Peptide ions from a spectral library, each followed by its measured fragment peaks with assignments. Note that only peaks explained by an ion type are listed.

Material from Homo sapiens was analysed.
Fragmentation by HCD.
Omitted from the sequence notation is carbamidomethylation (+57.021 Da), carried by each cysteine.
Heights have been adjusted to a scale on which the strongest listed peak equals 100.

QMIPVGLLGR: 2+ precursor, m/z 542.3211
```
(158.093 1) "y1-NH3"
(169.134 14) "internal PV-CO"
(175.120 4) "y1"
(197.129 5) "internal PV"
(199.181 5) "internal LL-CO"
(227.176 2) "internal LL"
(232.112 10) "a2"
(232.141 3) "y2"
(242.097 35) "b2-H2O"
(243.081 3) "b2-NH3"
(254.151 4) "internal PVG"
(260.107 15) "b2"
(328.203 2) "y3-NH3"
(345.227 5) "y3"
(355.181 11) "b3-H2O"
(356.167 5) "b3-NH3"
(356.231 4) "y7 2+"
(367.235 4) "internal IPVG"
(373.192 12) "b3"
(458.311 2) "y4"
(480.321 2) "internal PVGLL"
(498.306 1) "y5-NH3"
(515.332 29) "y5"
(533.318 2) "precursor-H2O 2+"
(614.401 9) "y6"
(694.433 4) "y7-NH3"
(711.454 100) "y7"
(824.538 15) "y8"
```
Reliability: 99%

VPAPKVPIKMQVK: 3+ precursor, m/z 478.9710
```
(129.104 31) "y1-H2O"
(130.088 4) "y1-NH3"
(147.114 10) "y1"
(169.135 15) "a2"
(197.130 11) "b2"
(228.173 4) "y2-H2O"
(246.183 3) "y2"
(325.227 35) "internal PKV"
(345.227 4) "b7 2+"
(389.917 12) "y10 3+"
(394.248 3) "internal PAPK"
(396.265 15) "internal APKV"
(422.263 21) "y7 2+"
(445.949 100) "y12 3+"
(471.797 8) "y8 2+"
(475.308 4) "b5-H2O"
(493.318 16) "b5"
(505.283 13) "y4"
(535.847 3) "y9 2+"
(584.374 97) "y10 2+"
(619.892 43) "y11 2+"
(633.381 24) "y5"
(668.420 39) "y12 2+"
(697.412 9) "internal PIKMQV"
(843.521 85) "y7"
(942.590 21) "y8"
```
Reliability: 99%

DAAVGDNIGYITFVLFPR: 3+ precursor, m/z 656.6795
```
(120.081 72) "immonium F"
(136.076 48) "immonium Y"
(143.118 11) "internal AV-CO"
(158.092 5) "y1-NH3"
(159.077 56) "a2"
(171.113 6) "internal AV"
(173.056 5) "internal GD"
(175.119 28) "y1"
(185.165 9) "internal VL-CO"
(187.071 100) "b2"
(187.144 6) "internal IT-CO"
(197.129 7) "internal IT-H2O"
(200.139 7) "internal NI-CO"
(213.160 7) "internal VL"
(215.139 8) "internal IT"
(219.150 9) "internal FV-CO"
(221.128 18) "internal TF-CO"
(228.134 6) "internal NI"
(230.077 5) "internal DN"
(247.145 7) "internal FV"
(249.123 13) "internal TF"
(255.145 31) "y2-NH3"
(258.108 77) "b3"
(272.172 32) "y2"
(287.098 13) "internal GDN"
(329.183 5) "a4"
(348.189 8) "internal TFV"
(357.176 11) "b4"
(400.183 6) "internal GDNI"
(402.213 9) "y3-NH3"
(419.240 47) "y3"
(532.324 59) "y4"
(631.392 49) "y5"
(778.460 39) "y6"
(879.508 57) "y7"
(992.593 19) "y8"
(1155.660 7) "y9"
(1212.678 26) "y10"
```
Reliability: 99%

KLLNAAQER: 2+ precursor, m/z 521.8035
```
(175.120 10) "y1"
(214.193 3) "a2"
(224.176 6) "b2-H2O"
(225.161 6) "b2-NH3"
(242.188 9) "b2"
(299.173 2) "internal LNA"
(304.163 2) "y2"
(327.276 2) "a3"
(337.261 7) "b3-H2O"
(338.247 2) "b3-NH3"
(355.272 8) "b3"
(415.191 2) "y3-NH3"
(432.222 5) "y3"
(452.289 4) "b4-NH3"
(503.260 15) "y4"
(512.803 3) "precursor-H2O 2+"
(513.294 17) "precursor-NH3 2+"
(540.352 2) "b5"
(574.297 23) "y5"
(671.314 5) "y6-NH3"
(688.340 51) "y6"
(784.397 4) "y7-NH3"
(801.424 100) "y7"
(868.493 2) "b8"
(897.478 2) "y8-NH3"
(914.510 51) "y8"
```
Reliability: 99%